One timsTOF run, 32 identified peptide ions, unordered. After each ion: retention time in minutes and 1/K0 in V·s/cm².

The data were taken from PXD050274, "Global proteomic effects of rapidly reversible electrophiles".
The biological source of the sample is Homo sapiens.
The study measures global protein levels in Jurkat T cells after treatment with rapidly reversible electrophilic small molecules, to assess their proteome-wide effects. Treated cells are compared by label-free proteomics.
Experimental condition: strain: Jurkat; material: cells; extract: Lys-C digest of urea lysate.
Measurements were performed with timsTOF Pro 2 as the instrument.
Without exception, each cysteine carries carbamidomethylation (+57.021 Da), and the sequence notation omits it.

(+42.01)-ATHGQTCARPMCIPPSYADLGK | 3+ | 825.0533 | 30.6 min | 0.951
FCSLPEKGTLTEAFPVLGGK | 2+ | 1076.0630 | 39.6 min | 1.193
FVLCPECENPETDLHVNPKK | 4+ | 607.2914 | 30.2 min | 0.821
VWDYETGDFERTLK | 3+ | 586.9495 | 33.4 min | 0.837
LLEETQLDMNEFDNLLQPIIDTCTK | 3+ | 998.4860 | 53.5 min | 1.040
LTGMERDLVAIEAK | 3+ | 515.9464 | 32.2 min | 0.779
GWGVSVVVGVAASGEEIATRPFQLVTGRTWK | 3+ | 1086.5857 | 50.3 min | 1.215
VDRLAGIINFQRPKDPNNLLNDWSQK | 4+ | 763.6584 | 37.9 min | 0.933
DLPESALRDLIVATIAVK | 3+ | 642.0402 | 52.8 min | 0.875
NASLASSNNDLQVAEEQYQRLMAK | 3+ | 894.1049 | 39.6 min | 1.067
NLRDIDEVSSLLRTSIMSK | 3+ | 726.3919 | 42.0 min | 0.969
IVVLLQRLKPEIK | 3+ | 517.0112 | 33.3 min | 0.806
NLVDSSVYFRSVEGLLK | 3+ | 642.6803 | 44.8 min | 0.875
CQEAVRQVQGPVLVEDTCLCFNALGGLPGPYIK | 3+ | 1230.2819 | 45.5 min | 1.103
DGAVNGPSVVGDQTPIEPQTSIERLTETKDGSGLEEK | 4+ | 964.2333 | 35.7 min | 1.086
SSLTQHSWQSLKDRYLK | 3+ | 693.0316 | 28.8 min | 0.900
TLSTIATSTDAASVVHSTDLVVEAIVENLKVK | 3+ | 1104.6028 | 56.4 min | 1.267
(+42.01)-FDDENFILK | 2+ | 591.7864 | 44.3 min | 0.896
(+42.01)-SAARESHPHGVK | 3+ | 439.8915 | 11.7 min | 0.714
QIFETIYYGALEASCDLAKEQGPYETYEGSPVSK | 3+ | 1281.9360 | 49.2 min | 1.190
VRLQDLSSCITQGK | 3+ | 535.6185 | 30.5 min | 0.817
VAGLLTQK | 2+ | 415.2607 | 23.8 min | 0.738
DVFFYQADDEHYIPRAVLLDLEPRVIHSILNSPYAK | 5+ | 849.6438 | 49.2 min | 1.010
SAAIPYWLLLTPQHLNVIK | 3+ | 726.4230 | 48.0 min | 0.974
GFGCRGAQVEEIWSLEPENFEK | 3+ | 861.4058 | 40.2 min | 0.931
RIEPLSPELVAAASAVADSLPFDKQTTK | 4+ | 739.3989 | 48.3 min | 0.959
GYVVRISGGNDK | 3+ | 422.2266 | 21.8 min | 0.710
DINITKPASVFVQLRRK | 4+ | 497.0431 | 32.9 min | 0.739
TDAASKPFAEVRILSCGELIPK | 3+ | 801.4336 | 37.9 min | 1.074
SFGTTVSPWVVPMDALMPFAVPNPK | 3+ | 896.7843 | 56.0 min | 1.046
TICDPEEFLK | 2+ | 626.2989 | 34.6 min | 0.906
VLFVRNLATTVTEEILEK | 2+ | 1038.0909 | 47.2 min | 1.240